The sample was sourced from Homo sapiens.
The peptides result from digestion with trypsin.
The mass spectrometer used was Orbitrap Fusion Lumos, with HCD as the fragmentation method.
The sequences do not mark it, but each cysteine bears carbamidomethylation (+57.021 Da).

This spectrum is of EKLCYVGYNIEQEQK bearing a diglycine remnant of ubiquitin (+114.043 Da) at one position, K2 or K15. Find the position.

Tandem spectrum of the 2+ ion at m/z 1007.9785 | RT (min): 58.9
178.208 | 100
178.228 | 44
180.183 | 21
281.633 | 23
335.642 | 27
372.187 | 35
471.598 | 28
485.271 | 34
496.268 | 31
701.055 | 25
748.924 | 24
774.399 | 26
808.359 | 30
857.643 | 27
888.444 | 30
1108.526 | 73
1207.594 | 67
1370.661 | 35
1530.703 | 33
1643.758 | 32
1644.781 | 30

Evidence: y9 at 1108.526, y10 at 1207.594 and y11 at 1370.661. Fits K2. Does not fit K15. The site turns out to be K2: EK(gg)LCYVGYNIEQEQK.

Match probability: 99%
Peak assignments: b2 372.187, b3 485.271, y6 774.399, b5 808.359, y7 888.444, y9 1108.526, y10 1207.594, y11 1370.661, y13 1643.758